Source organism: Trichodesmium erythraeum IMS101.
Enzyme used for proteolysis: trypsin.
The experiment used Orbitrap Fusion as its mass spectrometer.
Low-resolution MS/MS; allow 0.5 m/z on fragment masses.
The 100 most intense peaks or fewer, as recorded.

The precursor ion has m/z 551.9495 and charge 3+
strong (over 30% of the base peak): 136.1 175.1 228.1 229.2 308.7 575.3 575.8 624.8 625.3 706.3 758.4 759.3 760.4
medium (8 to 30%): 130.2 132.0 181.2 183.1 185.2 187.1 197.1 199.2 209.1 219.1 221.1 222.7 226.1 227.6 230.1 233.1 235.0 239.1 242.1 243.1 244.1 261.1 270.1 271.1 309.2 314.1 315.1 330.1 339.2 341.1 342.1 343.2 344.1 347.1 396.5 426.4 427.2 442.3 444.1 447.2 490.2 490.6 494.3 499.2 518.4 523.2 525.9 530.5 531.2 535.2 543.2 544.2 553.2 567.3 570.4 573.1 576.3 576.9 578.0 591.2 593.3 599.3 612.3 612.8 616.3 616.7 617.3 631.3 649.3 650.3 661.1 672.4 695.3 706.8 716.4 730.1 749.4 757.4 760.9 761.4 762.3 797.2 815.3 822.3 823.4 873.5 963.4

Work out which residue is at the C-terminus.
R = arginine.

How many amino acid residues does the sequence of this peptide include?
Length: 14 residues.

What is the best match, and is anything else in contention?
NQYVGIFTDGDLRR
Posterior probability: 0.99

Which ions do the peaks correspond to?
imm. Y: 136.1
y1: 175.1
b2: 243.1
y5^2+: 308.7
y3: 444.1
y8^2+: 490.2
y10^2+: 575.3
y5: 616.3
y11^2+: 624.8
y12^2+: 706.3
b7: 822.3

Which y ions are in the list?
y1, y3, y5, y8, y10, y11 and y12.

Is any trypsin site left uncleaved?
The peptide has 1, after R13.